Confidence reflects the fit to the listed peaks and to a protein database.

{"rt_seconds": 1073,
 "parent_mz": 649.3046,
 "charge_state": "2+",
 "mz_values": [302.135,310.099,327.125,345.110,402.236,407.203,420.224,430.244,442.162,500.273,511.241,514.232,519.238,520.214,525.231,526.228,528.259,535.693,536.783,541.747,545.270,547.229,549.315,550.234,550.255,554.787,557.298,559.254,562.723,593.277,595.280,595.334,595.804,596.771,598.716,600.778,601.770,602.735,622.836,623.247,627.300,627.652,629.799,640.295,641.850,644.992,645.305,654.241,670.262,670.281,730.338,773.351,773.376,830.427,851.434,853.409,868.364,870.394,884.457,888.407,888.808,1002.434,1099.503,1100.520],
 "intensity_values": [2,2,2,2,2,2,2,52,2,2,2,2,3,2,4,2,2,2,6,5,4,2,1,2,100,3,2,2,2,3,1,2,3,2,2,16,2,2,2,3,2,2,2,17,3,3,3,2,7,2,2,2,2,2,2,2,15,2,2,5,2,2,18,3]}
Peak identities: 430.244 (y4); 545.270 (y5); 773.376 (y7); 888.407 (y8); 1099.503 (y10); 550.255 (y10²⁺); 600.778 (y11²⁺); 525.231 (b5); 868.364 (b8); 870.394 (y8-H2O); 541.747 (y10-NH3²⁺); 640.295 (precursor-H2O²⁺)
Best candidate: PTPNDDLDPGTR (confident)
Mods: none
Formula: C53H84N16O22
Calculated monoisotopic mass: 1296.5946 Da
Precursor error: +0.0 ppm
Matched intensity: 68%
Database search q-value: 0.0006
Protein: Cathelicidin-2 (CATHL2, P19660)
Residues: 62-73
Cleavage: one end was not made by the enzyme

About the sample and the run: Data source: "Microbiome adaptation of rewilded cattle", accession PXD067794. Derived from Bos taurus. Experimental condition: material: feces; setting: rewilded free-ranging herd, forest and coastal foraging; extract: microbial cell protein, in-gel tryptic digest. Proteolysis: trypsin. Spectra were acquired on timsTOF Pro.